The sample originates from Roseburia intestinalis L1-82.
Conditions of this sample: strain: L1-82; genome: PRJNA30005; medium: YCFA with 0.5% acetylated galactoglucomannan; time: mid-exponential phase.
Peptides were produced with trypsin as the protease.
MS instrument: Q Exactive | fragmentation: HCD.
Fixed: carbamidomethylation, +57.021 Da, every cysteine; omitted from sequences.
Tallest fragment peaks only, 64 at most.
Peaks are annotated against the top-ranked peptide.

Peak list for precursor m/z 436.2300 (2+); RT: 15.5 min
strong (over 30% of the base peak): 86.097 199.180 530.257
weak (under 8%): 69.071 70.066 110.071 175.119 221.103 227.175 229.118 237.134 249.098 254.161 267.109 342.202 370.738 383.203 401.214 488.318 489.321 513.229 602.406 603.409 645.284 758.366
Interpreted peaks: y4+ (530.257) | y5+ (645.284) | y6+ (758.366) | b2+ (227.175) | b3+ (342.202) | y4-NH3+ (513.229) | a2+ (199.180) | internal ID (229.118) | internal PR (254.161) | internal PRE (383.203) | P immonium (70.066) | L/I immonium (86.097)
Best candidate: IIDPREE (high)
PTMs: none
Elemental formula: C37H62N10O14
Precursor mass error: +0.9 ppm
Matched intensity: 89%
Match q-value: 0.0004
Protein match: NIF system FeS cluster assembly NifU N-terminal domain-containing protein (RIL182_01791, C7GFG2)
Protein's organism: Roseburia intestinalis
Neutral mass: 870.445 Da